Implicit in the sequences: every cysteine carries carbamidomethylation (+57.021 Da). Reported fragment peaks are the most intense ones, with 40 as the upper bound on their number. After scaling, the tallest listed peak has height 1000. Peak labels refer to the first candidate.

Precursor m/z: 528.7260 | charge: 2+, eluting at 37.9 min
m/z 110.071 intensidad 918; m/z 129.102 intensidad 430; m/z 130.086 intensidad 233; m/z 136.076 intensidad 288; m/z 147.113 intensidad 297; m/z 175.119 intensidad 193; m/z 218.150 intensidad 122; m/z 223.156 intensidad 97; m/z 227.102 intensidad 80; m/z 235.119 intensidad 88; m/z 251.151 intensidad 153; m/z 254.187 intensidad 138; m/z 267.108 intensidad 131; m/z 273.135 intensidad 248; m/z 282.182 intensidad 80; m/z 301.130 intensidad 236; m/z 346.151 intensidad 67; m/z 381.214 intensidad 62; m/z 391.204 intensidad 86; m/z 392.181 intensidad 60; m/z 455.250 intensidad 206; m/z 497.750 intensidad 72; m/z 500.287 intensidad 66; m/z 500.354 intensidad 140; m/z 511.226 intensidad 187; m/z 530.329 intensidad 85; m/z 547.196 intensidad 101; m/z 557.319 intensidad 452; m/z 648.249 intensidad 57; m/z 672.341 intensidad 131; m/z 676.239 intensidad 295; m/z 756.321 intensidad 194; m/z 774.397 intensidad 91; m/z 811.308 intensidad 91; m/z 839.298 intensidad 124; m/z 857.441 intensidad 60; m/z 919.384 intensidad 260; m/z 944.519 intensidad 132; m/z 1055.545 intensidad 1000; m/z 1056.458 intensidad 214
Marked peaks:
147.113: y1 +K
218.150: y2 +A
381.214: y3 +Y
756.321: y6 +MDE
919.384: y7 +Y
301.130: b2 +HY
547.196: b4 +MD
676.239: b5 +E
839.298: b6 +Y
129.102: y1-H2O
130.086: y1-NH3
273.135: a2
648.249: a5
811.308: a6
110.071: immonium H
136.076: immonium Y
Proposed sequence: HYMDEYAK, probability 0.99
Formula: C47H65N11O15S
Calculated monoisotopic mass: 1055.4382 Da
Precursor mass error: -0.7 ppm
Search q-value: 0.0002
Observed mass: 1055.437 Da
Order not shown by the fragments: M3-D4

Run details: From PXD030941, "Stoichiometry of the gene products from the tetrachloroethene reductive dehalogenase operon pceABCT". Cell-free extracts and soluble and membrane fractions from cultures grown on H2 with tetrachloroethene were analysed by discovery shotgun proteomics. These runs guided peptide selection for a targeted, heavy-peptide quantification. The peptides result from digestion with trypsin. Instrument for these spectra: Orbitrap Exploris 480.